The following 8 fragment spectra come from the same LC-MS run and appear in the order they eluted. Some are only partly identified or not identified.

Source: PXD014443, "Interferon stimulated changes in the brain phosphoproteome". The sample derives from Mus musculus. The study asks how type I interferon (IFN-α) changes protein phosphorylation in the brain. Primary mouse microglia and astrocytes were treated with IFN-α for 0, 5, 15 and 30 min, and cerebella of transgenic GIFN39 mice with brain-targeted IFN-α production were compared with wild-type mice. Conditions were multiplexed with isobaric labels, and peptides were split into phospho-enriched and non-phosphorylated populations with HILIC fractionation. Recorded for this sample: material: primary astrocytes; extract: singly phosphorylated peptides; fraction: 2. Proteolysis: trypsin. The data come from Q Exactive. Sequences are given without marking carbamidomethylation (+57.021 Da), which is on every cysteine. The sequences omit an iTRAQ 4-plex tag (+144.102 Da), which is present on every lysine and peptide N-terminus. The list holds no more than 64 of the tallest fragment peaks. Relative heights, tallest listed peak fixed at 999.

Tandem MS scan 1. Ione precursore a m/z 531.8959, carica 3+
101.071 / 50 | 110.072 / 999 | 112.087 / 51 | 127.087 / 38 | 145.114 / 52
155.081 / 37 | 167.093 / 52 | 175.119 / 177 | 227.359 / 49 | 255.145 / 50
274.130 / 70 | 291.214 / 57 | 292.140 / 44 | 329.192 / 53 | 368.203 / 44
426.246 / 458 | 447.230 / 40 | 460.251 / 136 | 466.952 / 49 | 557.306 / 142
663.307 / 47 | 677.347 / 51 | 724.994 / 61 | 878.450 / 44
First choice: QSSTDS[Phospho]SGGHPGPR (about even); or QSSTDSS[Phospho]GGHPGPR (about even)
The fragments leave the site open.
From protein: WW domain-containing transcription regulator protein 1 (Wwtr1, Q9EPK5)
Species: Mus musculus
Labelled peaks (top candidate):
101.071 / 50 = immonium Q | 110.072 / 999 = immonium H | 112.087 / 51 = immonium R-NH3 | 127.087 / 38 = internal PG-CO | 145.114 / 52 = none
155.081 / 37 = internal PG | 167.093 / 52 = none | 175.119 / 177 = y1 | 227.359 / 49 = none | 255.145 / 50 = y2-NH3
274.130 / 70 = none | 291.214 / 57 = none | 292.140 / 44 = internal GHP | 329.192 / 53 = y3 | 368.203 / 44 = none
426.246 / 458 = y4 | 447.230 / 40 = b3 | 460.251 / 136 = none | 466.952 / 49 = none | 557.306 / 142 = none
663.307 / 47 = b5 | 677.347 / 51 = y7 | 724.994 / 61 = none | 878.450 / 44 = none

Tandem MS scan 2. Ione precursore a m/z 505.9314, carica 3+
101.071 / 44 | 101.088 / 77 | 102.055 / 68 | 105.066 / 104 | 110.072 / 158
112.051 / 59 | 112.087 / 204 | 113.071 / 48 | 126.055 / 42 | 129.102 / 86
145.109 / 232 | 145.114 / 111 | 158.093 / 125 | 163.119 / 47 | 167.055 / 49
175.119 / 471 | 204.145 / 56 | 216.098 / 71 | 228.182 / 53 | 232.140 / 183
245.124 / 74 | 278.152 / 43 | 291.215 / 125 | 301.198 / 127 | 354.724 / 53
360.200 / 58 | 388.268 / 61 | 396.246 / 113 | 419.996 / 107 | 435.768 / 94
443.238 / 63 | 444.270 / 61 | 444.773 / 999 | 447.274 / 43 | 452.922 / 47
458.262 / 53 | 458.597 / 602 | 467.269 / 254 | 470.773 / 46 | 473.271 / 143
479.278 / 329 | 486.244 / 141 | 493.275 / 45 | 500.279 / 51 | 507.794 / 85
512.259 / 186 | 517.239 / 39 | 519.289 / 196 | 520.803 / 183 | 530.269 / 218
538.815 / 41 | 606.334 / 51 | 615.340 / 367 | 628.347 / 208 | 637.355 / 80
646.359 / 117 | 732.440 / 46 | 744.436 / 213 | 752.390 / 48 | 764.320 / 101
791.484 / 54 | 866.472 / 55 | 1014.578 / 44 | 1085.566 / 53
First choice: SQTS[Phospho]PKGSLSR (more likely than not); or SQT[Phospho]SPKGSLSR (less likely)
The fragments leave the site open.
From protein: Serine/arginine repetitive matrix protein 2 (Srrm2, Q8BTI8)
Species: Mus musculus
Labelled peaks (top candidate):
101.071 / 44 = immonium Q | 101.088 / 77 = none | 102.055 / 68 = none | 105.066 / 104 = none | 110.072 / 158 = none
112.051 / 59 = none | 112.087 / 204 = immonium R-NH3 | 113.071 / 48 = none | 126.055 / 42 = none | 129.102 / 86 = none
145.109 / 232 = intact tag | 145.114 / 111 = none | 158.093 / 125 = y1-NH3 | 163.119 / 47 = none | 167.055 / 49 = none
175.119 / 471 = y1 | 204.145 / 56 = a1 | 216.098 / 71 = none | 228.182 / 53 = none | 232.140 / 183 = b1
245.124 / 74 = y2-NH3 | 278.152 / 43 = none | 291.215 / 125 = none | 301.198 / 127 = none | 354.724 / 53 = none
360.200 / 58 = b2 | 388.268 / 61 = none | 396.246 / 113 = y6 2+ | 419.996 / 107 = none | 435.768 / 94 = y7-H2O 2+
443.238 / 63 = b3-H2O | 444.270 / 61 = none | 444.773 / 999 = y7 2+ | 447.274 / 43 = none | 452.922 / 47 = none
458.262 / 53 = none | 458.597 / 602 = none | 467.269 / 254 = none | 470.773 / 46 = none | 473.271 / 143 = prec-H3PO4 3+
479.278 / 329 = none | 486.244 / 141 = none | 493.275 / 45 = none | 500.279 / 51 = none | 507.794 / 85 = none
512.259 / 186 = none | 517.239 / 39 = none | 519.289 / 196 = y5 | 520.803 / 183 = none | 530.269 / 218 = b4-H3PO4
538.815 / 41 = none | 606.334 / 51 = none | 615.340 / 367 = none | 628.347 / 208 = none | 637.355 / 80 = none
646.359 / 117 = none | 732.440 / 46 = none | 744.436 / 213 = none | 752.390 / 48 = none | 764.320 / 101 = none
791.484 / 54 = y6 | 866.472 / 55 = none | 1014.578 / 44 = none | 1085.566 / 53 = none

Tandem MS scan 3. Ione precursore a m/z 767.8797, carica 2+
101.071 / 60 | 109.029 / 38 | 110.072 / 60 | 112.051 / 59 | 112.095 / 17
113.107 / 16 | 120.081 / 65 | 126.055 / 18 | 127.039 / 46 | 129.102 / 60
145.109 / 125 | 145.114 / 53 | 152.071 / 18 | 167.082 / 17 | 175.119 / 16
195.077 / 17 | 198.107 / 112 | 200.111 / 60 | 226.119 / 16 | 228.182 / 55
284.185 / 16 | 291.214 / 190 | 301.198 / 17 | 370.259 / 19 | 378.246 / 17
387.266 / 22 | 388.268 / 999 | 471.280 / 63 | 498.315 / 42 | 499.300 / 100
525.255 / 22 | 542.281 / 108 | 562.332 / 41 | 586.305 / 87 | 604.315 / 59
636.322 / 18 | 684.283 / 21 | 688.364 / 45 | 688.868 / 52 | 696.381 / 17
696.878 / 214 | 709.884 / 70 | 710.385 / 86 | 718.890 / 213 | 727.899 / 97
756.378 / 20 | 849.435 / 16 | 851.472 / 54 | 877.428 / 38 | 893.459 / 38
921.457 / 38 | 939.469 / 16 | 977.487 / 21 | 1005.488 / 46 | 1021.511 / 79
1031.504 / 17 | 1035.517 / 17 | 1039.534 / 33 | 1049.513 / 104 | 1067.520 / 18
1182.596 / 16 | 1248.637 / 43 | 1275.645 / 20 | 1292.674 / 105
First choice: RTS[Phospho]DSTFQPK (more likely than not); or RT[Phospho]SDSTFQPK (less likely)
The fragments leave the site open.
From protein: Protein prune homolog 2 (Prune2, Q52KR3)
Species: Mus musculus
Labelled peaks (top candidate):
101.071 / 60 = immonium Q | 109.029 / 38 = none | 110.072 / 60 = none | 112.051 / 59 = none | 112.095 / 17 = none
113.107 / 16 = none | 120.081 / 65 = immonium F | 126.055 / 18 = none | 127.039 / 46 = none | 129.102 / 60 = none
145.109 / 125 = intact tag | 145.114 / 53 = none | 152.071 / 18 = none | 167.082 / 17 = none | 175.119 / 16 = none
195.077 / 17 = none | 198.107 / 112 = none | 200.111 / 60 = none | 226.119 / 16 = internal QP | 228.182 / 55 = none
284.185 / 16 = none | 291.214 / 190 = y1 | 301.198 / 17 = none | 370.259 / 19 = y2-H2O | 378.246 / 17 = none
387.266 / 22 = none | 388.268 / 999 = y2 | 471.280 / 63 = b3-H3PO4 | 498.315 / 42 = y3-H2O | 499.300 / 100 = y3-NH3
525.255 / 22 = b8-H3PO4 2+ | 542.281 / 108 = none | 562.332 / 41 = none | 586.305 / 87 = b4-H3PO4 | 604.315 / 59 = none
636.322 / 18 = none | 684.283 / 21 = b4 | 688.364 / 45 = none | 688.868 / 52 = none | 696.381 / 17 = none
696.878 / 214 = none | 709.884 / 70 = none | 710.385 / 86 = none | 718.890 / 213 = prec-H3PO4 2+ | 727.899 / 97 = none
756.378 / 20 = none | 849.435 / 16 = none | 851.472 / 54 = y6 | 877.428 / 38 = none | 893.459 / 38 = none
921.457 / 38 = b7-H3PO4 | 939.469 / 16 = none | 977.487 / 21 = none | 1005.488 / 46 = none | 1021.511 / 79 = none
1031.504 / 17 = none | 1035.517 / 17 = y8-H3PO4 | 1039.534 / 33 = none | 1049.513 / 104 = b8-H3PO4 | 1067.520 / 18 = none
1182.596 / 16 = none | 1248.637 / 43 = none | 1275.645 / 20 = none | 1292.674 / 105 = none

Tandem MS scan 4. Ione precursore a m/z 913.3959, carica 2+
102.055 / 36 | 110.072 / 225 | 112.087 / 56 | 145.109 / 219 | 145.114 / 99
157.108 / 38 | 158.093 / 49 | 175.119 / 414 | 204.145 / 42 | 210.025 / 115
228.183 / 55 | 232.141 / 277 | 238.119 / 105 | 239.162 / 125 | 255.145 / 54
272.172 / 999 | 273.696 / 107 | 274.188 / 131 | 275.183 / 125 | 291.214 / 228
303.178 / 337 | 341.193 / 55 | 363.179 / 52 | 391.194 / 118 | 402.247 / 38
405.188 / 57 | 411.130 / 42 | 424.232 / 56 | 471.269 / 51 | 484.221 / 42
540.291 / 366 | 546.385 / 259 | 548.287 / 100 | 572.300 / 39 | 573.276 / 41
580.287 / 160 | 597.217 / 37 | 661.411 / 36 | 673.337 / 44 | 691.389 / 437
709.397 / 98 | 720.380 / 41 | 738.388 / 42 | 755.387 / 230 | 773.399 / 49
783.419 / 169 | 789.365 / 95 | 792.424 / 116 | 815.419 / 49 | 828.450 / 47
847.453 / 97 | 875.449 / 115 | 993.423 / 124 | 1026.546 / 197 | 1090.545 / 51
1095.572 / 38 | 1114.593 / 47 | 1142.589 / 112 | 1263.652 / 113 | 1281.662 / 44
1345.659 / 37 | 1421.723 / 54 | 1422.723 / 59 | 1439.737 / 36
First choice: SAPAS[Phospho]PTHPGLM[Oxidation]S[Phospho]PR (almost certain)
PTMs: phosphorylation on S5, oxidation on M12 and phosphorylation on S13
Elemental formula: C68[13C]3H118N21[15N]O28P2S
From protein: Forkhead box protein K1 (Foxk1, P42128)
Species: Mus musculus
Residues whose order the peaks leave open: P3-A4, S5-S13
Labelled peaks:
102.055 / 36 = none | 110.072 / 225 = immonium H | 112.087 / 56 = immonium R-NH3 | 145.109 / 219 = intact tag | 145.114 / 99 = none
157.108 / 38 = y1-H2O | 158.093 / 49 = y1-NH3 | 175.119 / 414 = y1 | 204.145 / 42 = a1 | 210.025 / 115 = none
228.183 / 55 = none | 232.141 / 277 = b1 | 238.119 / 105 = none | 239.162 / 125 = none | 255.145 / 54 = y2-NH3
272.172 / 999 = y2 | 273.696 / 107 = none | 274.188 / 131 = none | 275.183 / 125 = a2 | 291.214 / 228 = none
303.178 / 337 = b2 | 341.193 / 55 = y3-H3PO4 | 363.179 / 52 = none | 391.194 / 118 = none | 402.247 / 38 = none
405.188 / 57 = none | 411.130 / 42 = none | 424.232 / 56 = none | 471.269 / 51 = b4 | 484.221 / 42 = none
540.291 / 366 = b5-H3PO4 | 546.385 / 259 = none | 548.287 / 100 = none | 572.300 / 39 = none | 573.276 / 41 = none
580.287 / 160 = none | 597.217 / 37 = none | 661.411 / 36 = none | 673.337 / 44 = none | 691.389 / 437 = none
709.397 / 98 = none | 720.380 / 41 = none | 738.388 / 42 = b7-H3PO4 | 755.387 / 230 = y7-H3PO4 | 773.399 / 49 = none
783.419 / 169 = none | 789.365 / 95 = y7-CH4SO | 792.424 / 116 = none | 815.419 / 49 = none | 828.450 / 47 = none
847.453 / 97 = none | 875.449 / 115 = b8-H3PO4 | 993.423 / 124 = none | 1026.546 / 197 = none | 1090.545 / 51 = y10-H3PO4
1095.572 / 38 = none | 1114.593 / 47 = none | 1142.589 / 112 = none | 1263.652 / 113 = none | 1281.662 / 44 = none
1345.659 / 37 = none | 1421.723 / 54 = none | 1422.723 / 59 = none | 1439.737 / 36 = none

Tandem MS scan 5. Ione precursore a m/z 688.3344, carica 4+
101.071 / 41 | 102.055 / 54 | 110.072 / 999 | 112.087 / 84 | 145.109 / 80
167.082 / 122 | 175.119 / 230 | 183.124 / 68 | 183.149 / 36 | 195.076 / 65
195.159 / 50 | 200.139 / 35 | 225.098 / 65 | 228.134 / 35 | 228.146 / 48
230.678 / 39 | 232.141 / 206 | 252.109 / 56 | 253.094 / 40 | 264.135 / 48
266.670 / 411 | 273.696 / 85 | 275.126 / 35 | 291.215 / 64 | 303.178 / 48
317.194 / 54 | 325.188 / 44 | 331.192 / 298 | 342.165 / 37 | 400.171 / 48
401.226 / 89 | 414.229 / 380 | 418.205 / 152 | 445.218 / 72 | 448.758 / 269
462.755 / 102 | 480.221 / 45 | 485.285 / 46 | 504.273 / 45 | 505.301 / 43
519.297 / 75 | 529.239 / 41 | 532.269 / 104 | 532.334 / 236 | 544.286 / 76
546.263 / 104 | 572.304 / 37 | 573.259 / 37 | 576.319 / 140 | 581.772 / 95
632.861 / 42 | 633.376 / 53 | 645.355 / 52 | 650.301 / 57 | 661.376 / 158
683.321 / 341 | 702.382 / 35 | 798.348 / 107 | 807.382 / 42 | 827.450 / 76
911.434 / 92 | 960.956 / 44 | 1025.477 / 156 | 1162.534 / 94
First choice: RSKSPASTSSVNGT[Phospho]PGS[Phospho]QLSTPR (less likely); or RSKSPASTSSVNGT[Phospho]PGSQLS[Phospho]TPR (less likely); or RSKSPASTSSVNGT[Phospho]PGSQLST[Phospho]PR (less likely)
The fragments leave the site open.
Labelled peaks (top candidate):
101.071 / 41 = immonium Q | 102.055 / 54 = none | 110.072 / 999 = none | 112.087 / 84 = immonium R-NH3 | 145.109 / 80 = intact tag
167.082 / 122 = none | 175.119 / 230 = y1 | 183.124 / 68 = none | 183.149 / 36 = none | 195.076 / 65 = none
195.159 / 50 = none | 200.139 / 35 = none | 225.098 / 65 = none | 228.134 / 35 = none | 228.146 / 48 = none
230.678 / 39 = none | 232.141 / 206 = none | 252.109 / 56 = none | 253.094 / 40 = none | 264.135 / 48 = none
266.670 / 411 = none | 273.696 / 85 = none | 275.126 / 35 = none | 291.215 / 64 = none | 303.178 / 48 = none
317.194 / 54 = none | 325.188 / 44 = none | 331.192 / 298 = none | 342.165 / 37 = none | 400.171 / 48 = none
401.226 / 89 = none | 414.229 / 380 = y8-H3PO4 2+ | 418.205 / 152 = none | 445.218 / 72 = none | 448.758 / 269 = none
462.755 / 102 = y9-H3PO4 2+ | 480.221 / 45 = none | 485.285 / 46 = none | 504.273 / 45 = none | 505.301 / 43 = none
519.297 / 75 = none | 529.239 / 41 = none | 532.269 / 104 = none | 532.334 / 236 = none | 544.286 / 76 = none
546.263 / 104 = none | 572.304 / 37 = none | 573.259 / 37 = none | 576.319 / 140 = none | 581.772 / 95 = y11-H3PO4 2+
632.861 / 42 = none | 633.376 / 53 = none | 645.355 / 52 = none | 650.301 / 57 = none | 661.376 / 158 = none
683.321 / 341 = none | 702.382 / 35 = none | 798.348 / 107 = none | 807.382 / 42 = none | 827.450 / 76 = y8-H3PO4
911.434 / 92 = none | 960.956 / 44 = none | 1025.477 / 156 = b17 2+ | 1162.534 / 94 = y11-H3PO4

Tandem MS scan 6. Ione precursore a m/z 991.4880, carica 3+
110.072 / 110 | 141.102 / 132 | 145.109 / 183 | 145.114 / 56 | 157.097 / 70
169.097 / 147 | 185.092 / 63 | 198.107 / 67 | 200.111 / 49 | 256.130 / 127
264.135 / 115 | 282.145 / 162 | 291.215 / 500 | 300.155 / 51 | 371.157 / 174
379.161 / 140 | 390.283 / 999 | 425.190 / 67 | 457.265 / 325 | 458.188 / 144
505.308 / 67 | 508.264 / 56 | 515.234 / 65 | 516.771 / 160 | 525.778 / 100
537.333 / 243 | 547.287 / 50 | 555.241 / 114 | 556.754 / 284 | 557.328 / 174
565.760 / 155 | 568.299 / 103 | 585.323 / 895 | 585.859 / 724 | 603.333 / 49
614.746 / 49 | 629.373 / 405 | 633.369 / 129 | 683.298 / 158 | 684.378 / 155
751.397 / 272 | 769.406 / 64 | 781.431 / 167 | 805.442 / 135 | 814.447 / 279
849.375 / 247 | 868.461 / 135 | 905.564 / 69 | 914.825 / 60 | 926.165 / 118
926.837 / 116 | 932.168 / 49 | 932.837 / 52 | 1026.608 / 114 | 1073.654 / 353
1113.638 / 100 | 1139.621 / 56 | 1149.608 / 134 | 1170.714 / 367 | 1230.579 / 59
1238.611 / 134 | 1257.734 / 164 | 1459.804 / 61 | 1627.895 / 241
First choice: RSS[Phospho]QPS[Phospho]PTTVPASDSPPAKQDVK (about even); or RS[Phospho]SQPS[Phospho]PTTVPASDSPPAKQDVK (about even)
The fragments leave the site open.
From protein: MAP7 domain-containing protein 1 (Map7d1, A2AJI0)
Species: Mus musculus
Labelled peaks (top candidate):
110.072 / 110 = none | 141.102 / 132 = internal PA-CO | 145.109 / 183 = intact tag | 145.114 / 56 = none | 157.097 / 70 = internal SP-CO
169.097 / 147 = internal PA | 185.092 / 63 = internal SP | 198.107 / 67 = none | 200.111 / 49 = none | 256.130 / 127 = internal PAS
264.135 / 115 = internal SPP-H2O | 282.145 / 162 = internal SPP | 291.215 / 500 = y1 | 300.155 / 51 = internal PTT | 371.157 / 174 = internal PASD
379.161 / 140 = none | 390.283 / 999 = y2 | 425.190 / 67 = b6-H3PO4 2+ | 457.265 / 325 = b3-H3PO4 | 458.188 / 144 = internal PASDS
505.308 / 67 = y3 | 508.264 / 56 = none | 515.234 / 65 = none | 516.771 / 160 = none | 525.778 / 100 = none
537.333 / 243 = y7 2+ | 547.287 / 50 = none | 555.241 / 114 = b3 | 556.754 / 284 = none | 557.328 / 174 = none
565.760 / 155 = none | 568.299 / 103 = none | 585.323 / 895 = b4-H3PO4 | 585.859 / 724 = y8 2+ | 603.333 / 49 = none
614.746 / 49 = b9-H2O 2+ | 629.373 / 405 = y9 2+ | 633.369 / 129 = y4 | 683.298 / 158 = b4 | 684.378 / 155 = internal PAKQD
751.397 / 272 = none | 769.406 / 64 = none | 781.431 / 167 = internal PPAKQD | 805.442 / 135 = y13-H2O 2+ | 814.447 / 279 = y13 2+
849.375 / 247 = b6-H3PO4 | 868.461 / 135 = none | 905.564 / 69 = y5 | 914.825 / 60 = none | 926.165 / 118 = none
926.837 / 116 = none | 932.168 / 49 = none | 932.837 / 52 = none | 1026.608 / 114 = none | 1073.654 / 353 = y7
1113.638 / 100 = none | 1139.621 / 56 = none | 1149.608 / 134 = none | 1170.714 / 367 = y8 | 1230.579 / 59 = none
1238.611 / 134 = none | 1257.734 / 164 = y9 | 1459.804 / 61 = y11 | 1627.895 / 241 = y13

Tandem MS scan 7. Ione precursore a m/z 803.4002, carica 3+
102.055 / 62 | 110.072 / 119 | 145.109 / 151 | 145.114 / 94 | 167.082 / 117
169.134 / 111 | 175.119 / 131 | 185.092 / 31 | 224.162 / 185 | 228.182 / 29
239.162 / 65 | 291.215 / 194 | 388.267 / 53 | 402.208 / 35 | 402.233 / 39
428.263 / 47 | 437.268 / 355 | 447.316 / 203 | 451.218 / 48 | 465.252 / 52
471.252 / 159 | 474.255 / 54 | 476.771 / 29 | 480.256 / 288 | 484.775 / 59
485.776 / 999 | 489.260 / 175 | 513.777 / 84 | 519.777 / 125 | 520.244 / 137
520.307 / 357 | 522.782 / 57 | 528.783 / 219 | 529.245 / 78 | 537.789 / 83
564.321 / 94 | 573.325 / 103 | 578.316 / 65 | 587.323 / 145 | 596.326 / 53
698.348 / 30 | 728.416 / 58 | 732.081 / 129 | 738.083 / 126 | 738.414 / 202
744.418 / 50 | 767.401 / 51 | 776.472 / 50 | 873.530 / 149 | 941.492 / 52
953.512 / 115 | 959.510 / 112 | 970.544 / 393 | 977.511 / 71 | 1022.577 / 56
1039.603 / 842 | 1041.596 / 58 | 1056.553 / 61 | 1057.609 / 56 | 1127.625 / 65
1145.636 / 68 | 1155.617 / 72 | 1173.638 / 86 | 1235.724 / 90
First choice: T[Phospho]SSKESSPVPS[Phospho]PTLDRK (less likely); or TS[Phospho]SKESSPVPS[Phospho]PTLDRK (less likely); or TSS[Phospho]KESSPVPS[Phospho]PTLDRK (less likely)
The fragments leave the site open.
From protein: Spectrin beta chain, non-erythrocytic 1 (Sptbn1, Q62261)
Species: Mus musculus
Labelled peaks (top candidate):
102.055 / 62 = immonium E | 110.072 / 119 = none | 145.109 / 151 = intact tag | 145.114 / 94 = none | 167.082 / 117 = none
169.134 / 111 = none | 175.119 / 131 = none | 185.092 / 31 = none | 224.162 / 185 = y2 2+ | 228.182 / 29 = none
239.162 / 65 = none | 291.215 / 194 = y1 | 388.267 / 53 = none | 402.208 / 35 = b3-H3PO4 | 402.233 / 39 = b5-H3PO4 2+
428.263 / 47 = y6-H2O 2+ | 437.268 / 355 = y6 2+ | 447.316 / 203 = y2 | 451.218 / 48 = b5 2+ | 465.252 / 52 = none
471.252 / 159 = none | 474.255 / 54 = none | 476.771 / 29 = none | 480.256 / 288 = none | 484.775 / 59 = none
485.776 / 999 = none | 489.260 / 175 = b7-H3PO4 2+ | 513.777 / 84 = none | 519.777 / 125 = none | 520.244 / 137 = none
520.307 / 357 = y8-H3PO4 2+ | 522.782 / 57 = none | 528.783 / 219 = none | 529.245 / 78 = b7-H2O 2+ | 537.789 / 83 = b8-H3PO4 2+
564.321 / 94 = none | 573.325 / 103 = none | 578.316 / 65 = none | 587.323 / 145 = b9-H3PO4 2+ | 596.326 / 53 = none
698.348 / 30 = none | 728.416 / 58 = none | 732.081 / 129 = none | 738.083 / 126 = none | 738.414 / 202 = none
744.418 / 50 = none | 767.401 / 51 = none | 776.472 / 50 = y5 | 873.530 / 149 = y6 | 941.492 / 52 = none
953.512 / 115 = none | 959.510 / 112 = none | 970.544 / 393 = none | 977.511 / 71 = b7-H3PO4 | 1022.577 / 56 = none
1039.603 / 842 = y8-H3PO4 | 1041.596 / 58 = none | 1056.553 / 61 = none | 1057.609 / 56 = none | 1127.625 / 65 = none
1145.636 / 68 = none | 1155.617 / 72 = none | 1173.638 / 86 = b9-H3PO4 | 1235.724 / 90 = y10-H3PO4

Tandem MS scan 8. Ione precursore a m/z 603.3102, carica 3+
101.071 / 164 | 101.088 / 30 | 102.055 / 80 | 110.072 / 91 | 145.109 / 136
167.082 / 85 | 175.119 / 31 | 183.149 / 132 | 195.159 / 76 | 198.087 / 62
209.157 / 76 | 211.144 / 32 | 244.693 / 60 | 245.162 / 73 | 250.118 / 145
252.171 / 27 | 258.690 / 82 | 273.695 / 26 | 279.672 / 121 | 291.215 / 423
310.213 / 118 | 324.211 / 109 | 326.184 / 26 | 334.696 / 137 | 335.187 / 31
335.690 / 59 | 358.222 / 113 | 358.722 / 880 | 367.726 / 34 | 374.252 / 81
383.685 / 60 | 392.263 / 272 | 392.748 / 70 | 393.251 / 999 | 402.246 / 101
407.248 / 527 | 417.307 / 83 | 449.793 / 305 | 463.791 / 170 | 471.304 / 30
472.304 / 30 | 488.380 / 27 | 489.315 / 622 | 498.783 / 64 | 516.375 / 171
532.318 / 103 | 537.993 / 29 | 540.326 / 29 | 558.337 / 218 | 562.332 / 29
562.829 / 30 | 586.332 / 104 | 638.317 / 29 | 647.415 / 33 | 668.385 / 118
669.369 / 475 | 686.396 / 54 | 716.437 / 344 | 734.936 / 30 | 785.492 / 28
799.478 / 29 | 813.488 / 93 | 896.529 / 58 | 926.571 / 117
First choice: KVMS[Phospho]PLQS[Phospho]PTK (almost certain)
PTMs: phosphorylation on S4 and phosphorylation on S8
Elemental formula: C65[13C]9H132N17[15N]3O25P2S
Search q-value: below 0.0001
From protein: Pleckstrin homology domain-containing family A member 7 (Plekha7, Q3UIL6)
Species: Mus musculus
Residues whose order the peaks leave open: S4-S8
Labelled peaks:
101.071 / 164 = immonium Q | 101.088 / 30 = none | 102.055 / 80 = none | 110.072 / 91 = none | 145.109 / 136 = intact tag
167.082 / 85 = none | 175.119 / 31 = none | 183.149 / 132 = internal PL-CO | 195.159 / 76 = none | 198.087 / 62 = none
209.157 / 76 = b1 2+ | 211.144 / 32 = internal PL | 244.693 / 60 = none | 245.162 / 73 = y3 2+ | 250.118 / 145 = none
252.171 / 27 = none | 258.690 / 82 = b2 2+ | 273.695 / 26 = none | 279.672 / 121 = y4-H3PO4 2+ | 291.215 / 423 = y1
310.213 / 118 = none | 324.211 / 109 = b3 2+ | 326.184 / 26 = none | 334.696 / 137 = none | 335.187 / 31 = none
335.690 / 59 = none | 358.222 / 113 = none | 358.722 / 880 = b4-H3PO4 2+ | 367.726 / 34 = none | 374.252 / 81 = y2-H2O
383.685 / 60 = y5-H2O 2+ | 392.263 / 272 = y2 | 392.748 / 70 = none | 393.251 / 999 = none | 402.246 / 101 = none
407.248 / 527 = b5-H3PO4 2+ | 417.307 / 83 = b1 | 449.793 / 305 = none | 463.791 / 170 = b6-H3PO4 2+ | 471.304 / 30 = y3-H2O
472.304 / 30 = none | 488.380 / 27 = a2 | 489.315 / 622 = y3 | 498.783 / 64 = none | 516.375 / 171 = b2
532.318 / 103 = none | 537.993 / 29 = none | 540.326 / 29 = none | 558.337 / 218 = y4-H3PO4 | 562.332 / 29 = none
562.829 / 30 = none | 586.332 / 104 = none | 638.317 / 29 = none | 647.415 / 33 = b3 | 668.385 / 118 = none
669.369 / 475 = none | 686.396 / 54 = y5-H3PO4 | 716.437 / 344 = b4-H3PO4 | 734.936 / 30 = none | 785.492 / 28 = none
799.478 / 29 = y6-H3PO4 | 813.488 / 93 = b5-H3PO4 | 896.529 / 58 = y7-H3PO4 | 926.571 / 117 = b6-H3PO4